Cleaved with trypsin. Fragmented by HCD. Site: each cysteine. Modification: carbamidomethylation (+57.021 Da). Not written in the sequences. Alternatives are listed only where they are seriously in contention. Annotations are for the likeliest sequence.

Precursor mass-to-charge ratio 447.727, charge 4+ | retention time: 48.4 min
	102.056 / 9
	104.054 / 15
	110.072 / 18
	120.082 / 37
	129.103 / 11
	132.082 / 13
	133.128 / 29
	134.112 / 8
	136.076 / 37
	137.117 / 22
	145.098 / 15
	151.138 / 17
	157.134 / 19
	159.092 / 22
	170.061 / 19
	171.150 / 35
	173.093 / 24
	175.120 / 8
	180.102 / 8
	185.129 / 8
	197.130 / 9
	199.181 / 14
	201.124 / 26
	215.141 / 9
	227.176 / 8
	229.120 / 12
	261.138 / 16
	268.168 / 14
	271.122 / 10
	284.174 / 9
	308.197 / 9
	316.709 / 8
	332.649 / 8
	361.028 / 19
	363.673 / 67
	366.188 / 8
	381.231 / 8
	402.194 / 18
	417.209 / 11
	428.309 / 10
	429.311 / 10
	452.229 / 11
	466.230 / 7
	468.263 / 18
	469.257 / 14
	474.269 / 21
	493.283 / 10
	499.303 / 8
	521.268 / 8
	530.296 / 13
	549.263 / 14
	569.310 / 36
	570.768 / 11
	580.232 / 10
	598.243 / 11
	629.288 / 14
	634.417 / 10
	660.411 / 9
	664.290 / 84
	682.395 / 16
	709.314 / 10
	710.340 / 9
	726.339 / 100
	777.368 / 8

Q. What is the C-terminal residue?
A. K, lysine.

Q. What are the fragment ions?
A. 104.054 = imm M, 110.072 = imm H, 120.082 = imm F, 129.103 = y1-H2O, 271.122 = b2-NH3, 284.174 = y2, 332.649 = b5^2, 363.673 = y6^2, 402.194 = b3, 452.229 = y4-NH3, 466.230 = b8-H2O^2, 469.257 = y4, 521.268 = a4, 549.263 = b4, 580.232 = int. PCANH, 629.288 = y5, 664.290 = b5, 709.314 = y6-NH3, 726.339 = y6, 777.368 = b6

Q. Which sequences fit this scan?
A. MRNFDLTAIPCANHK (0.99)

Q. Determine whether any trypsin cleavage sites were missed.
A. 1 skipped, after R2.

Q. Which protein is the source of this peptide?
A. Acetyl-CoA carboxylase 1 (ACACA, Q13085), residues 1386 to 1400.

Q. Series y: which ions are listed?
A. y2, y4, y5 and y6.

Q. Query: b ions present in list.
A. b3, b4, b5 and b6.